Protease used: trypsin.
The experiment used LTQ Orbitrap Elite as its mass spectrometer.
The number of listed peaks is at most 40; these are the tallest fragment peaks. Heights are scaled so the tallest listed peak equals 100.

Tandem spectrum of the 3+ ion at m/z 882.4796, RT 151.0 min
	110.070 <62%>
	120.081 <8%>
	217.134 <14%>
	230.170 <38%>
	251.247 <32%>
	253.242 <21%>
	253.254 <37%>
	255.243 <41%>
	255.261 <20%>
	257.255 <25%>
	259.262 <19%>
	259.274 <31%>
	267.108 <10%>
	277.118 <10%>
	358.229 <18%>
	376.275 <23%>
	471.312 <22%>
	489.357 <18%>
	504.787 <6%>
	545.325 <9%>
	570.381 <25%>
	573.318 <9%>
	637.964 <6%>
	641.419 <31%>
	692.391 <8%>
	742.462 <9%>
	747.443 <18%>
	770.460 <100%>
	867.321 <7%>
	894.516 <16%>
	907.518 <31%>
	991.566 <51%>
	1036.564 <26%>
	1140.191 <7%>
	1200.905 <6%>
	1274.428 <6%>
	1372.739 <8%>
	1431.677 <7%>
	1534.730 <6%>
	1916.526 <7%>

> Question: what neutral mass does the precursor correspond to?
That works out to 2644.417 Da: (m/z − 1.00728) × 3.

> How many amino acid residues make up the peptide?
Residues: 19.

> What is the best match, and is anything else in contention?
[TMT6plex]-QIVAEHEFEAGTLPFEELK[TMT6plex]
Conf.: 0.99
Could also be: none found

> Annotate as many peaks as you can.
376.275	y1
489.357	y2
747.443	y4
894.516	y5
991.566	y6
358.229	b1
471.312	b2
570.381	b3
641.419	b4
770.460	b5
907.518	b6
1036.564	b7
742.462	a5
267.108	int EH
277.118	int EF
110.070	Imm-H
120.081	Imm-F
230.170	whole tag

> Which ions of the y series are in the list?
y1, y2, y4, y5 and y6.

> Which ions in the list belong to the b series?
b1, b2, b3, b4, b5, b6 and b7.

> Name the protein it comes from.
Cofilin (MGAL_10B014486, A0A8B6CVU1), residues 44 to 62 (not unique: other genes encoding it, 2).

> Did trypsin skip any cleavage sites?
The peptide contains none.